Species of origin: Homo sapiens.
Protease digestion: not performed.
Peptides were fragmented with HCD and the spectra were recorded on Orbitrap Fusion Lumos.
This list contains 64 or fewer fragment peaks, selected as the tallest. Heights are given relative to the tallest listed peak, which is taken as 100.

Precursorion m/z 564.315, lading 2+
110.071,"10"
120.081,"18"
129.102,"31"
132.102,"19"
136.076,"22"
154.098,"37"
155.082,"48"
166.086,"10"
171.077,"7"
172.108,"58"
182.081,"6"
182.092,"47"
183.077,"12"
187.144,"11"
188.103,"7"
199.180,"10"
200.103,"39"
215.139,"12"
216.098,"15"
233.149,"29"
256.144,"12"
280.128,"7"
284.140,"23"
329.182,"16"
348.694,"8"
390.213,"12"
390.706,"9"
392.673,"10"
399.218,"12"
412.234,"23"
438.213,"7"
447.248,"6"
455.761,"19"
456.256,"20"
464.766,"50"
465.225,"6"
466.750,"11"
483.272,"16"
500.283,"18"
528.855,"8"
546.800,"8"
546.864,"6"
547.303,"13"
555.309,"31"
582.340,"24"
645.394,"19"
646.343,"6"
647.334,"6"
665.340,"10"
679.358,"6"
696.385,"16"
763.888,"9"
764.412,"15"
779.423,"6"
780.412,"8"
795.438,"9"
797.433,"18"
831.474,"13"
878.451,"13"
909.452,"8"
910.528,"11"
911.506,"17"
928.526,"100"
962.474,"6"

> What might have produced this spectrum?
QAPWKAVNTL
Conf.: 0.99
Alternative assignments: none in contention

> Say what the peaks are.
m/z 132.102: y1+
m/z 172.108: a2+
m/z 182.092: b2-H2O+
m/z 183.077: b2-NH3+
m/z 188.103: internal NT-CO
m/z 200.103: b2+
m/z 215.139: y2-H2O+
m/z 216.098: internal NT
m/z 233.149: y2+
m/z 256.144: internal PW-CO
m/z 280.128: b3-NH3+
m/z 284.140: internal PW
m/z 329.182: y3-H2O+
m/z 412.234: internal PWK
m/z 455.761: y8-H2O++
m/z 456.256: y8-NH3++
m/z 464.766: y8++
m/z 465.225: b4-H2O+
m/z 483.272: internal APWK
m/z 500.283: y9++
m/z 555.309: prec-H2O++
m/z 582.340: internal PWKAV
m/z 645.394: y6+
m/z 665.340: b6-NH3+
m/z 696.385: internal PWKAVN
m/z 764.412: b7-NH3+
m/z 831.474: y7+
m/z 878.451: b8-NH3+
m/z 911.506: y8-NH3+
m/z 928.526: y8+

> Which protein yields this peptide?
Carbamoyl-phosphate synthase [ammonia], mitochondrial (CPS1, P31327), residues 1103 to 1112.

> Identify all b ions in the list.
b2.

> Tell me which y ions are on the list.
y1, y2, y6, y7, y8 and y9.